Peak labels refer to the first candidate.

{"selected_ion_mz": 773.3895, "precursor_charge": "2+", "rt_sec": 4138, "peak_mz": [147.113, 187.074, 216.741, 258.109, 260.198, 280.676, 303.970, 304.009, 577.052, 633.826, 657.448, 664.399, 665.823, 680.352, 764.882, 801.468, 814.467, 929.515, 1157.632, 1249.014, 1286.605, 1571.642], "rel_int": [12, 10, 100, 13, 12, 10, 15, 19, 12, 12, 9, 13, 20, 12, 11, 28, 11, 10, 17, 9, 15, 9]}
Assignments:
147.113 y1 +K
260.198 y2 +L
664.399 y6
801.468 y7 +H
929.515 y8 +Q
1157.632 y10 +DL
680.352 y12++ +AM
187.074 b2 +GE
258.109 b3 +A
1286.605 b12
764.882 p-NH3++
Proposed peptides:
* GEAMDLQHGSLFLK (secure)
Elemental formula: C68H108N18O21S | Theoretical neutral mass: 1544.7657 Da | Mass error: -0.8 ppm | Share of listed intensity explained: 40% | Protein's organism: Danio rerio | Measured neutral mass: 1544.764 Da | Order not shown by the fragments: G1-E2, D5-L6, G9-F12

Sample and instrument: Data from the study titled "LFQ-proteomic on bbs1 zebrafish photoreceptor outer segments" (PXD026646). Organism of origin: Danio rerio. The sample: material: photoreceptor outer segments (retina); genotype: wild type sibling; time: adult, 5 months; extract: sucrose gradient enriched outer segments. The peptides come from proteins digested with trypsin. Run on Q Exactive HF, fragmented with HCD.